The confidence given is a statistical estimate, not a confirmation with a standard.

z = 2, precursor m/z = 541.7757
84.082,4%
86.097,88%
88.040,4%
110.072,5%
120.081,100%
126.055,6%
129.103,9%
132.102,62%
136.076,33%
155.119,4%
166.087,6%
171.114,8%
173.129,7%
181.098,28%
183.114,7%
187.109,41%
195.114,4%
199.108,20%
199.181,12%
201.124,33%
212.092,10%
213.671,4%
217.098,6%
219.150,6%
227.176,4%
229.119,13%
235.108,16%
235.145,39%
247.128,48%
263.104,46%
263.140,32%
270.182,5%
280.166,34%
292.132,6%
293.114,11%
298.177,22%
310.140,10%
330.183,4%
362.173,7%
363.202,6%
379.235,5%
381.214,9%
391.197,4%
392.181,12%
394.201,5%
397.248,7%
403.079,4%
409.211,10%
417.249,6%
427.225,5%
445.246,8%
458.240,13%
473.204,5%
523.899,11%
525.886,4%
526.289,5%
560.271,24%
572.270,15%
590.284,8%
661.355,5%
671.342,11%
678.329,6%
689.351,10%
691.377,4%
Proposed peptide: VYEPTVFDL (confidence 99%)
Mass error: +3.4 ppm | Organism: Homo sapiens
Fragment ions:
120.081,imm F
86.097,imm L/I
132.102,y1
247.128,y2
263.104,int. FD
235.145,a2
280.166,int. PTV-H2O
136.076,imm Y
201.124,int. TV
263.140,b2
181.098,int. PT-H2O
560.271,int. PTVFD
298.177,int. PTV
199.108,int. PT
235.108,int. FD-CO
572.270,b5-H2O
229.119,y2-H2O
392.181,b3
293.114,int. YE
671.342,b6-H2O
689.351,b6
445.246,int. PTVF
590.284,b5
171.114,int. PT-CO
362.173,int. VFD
183.114,int. TV-H2O
173.129,int. TV-CO
394.201,y3
661.355,a6
691.377,y6
88.040,imm D

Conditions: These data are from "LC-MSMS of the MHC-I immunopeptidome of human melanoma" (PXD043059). Source species: Homo sapiens. Sample details: extract: MHC class I immunoprecipitated peptides. No protease was added before measurement. Instrument | orbitrap.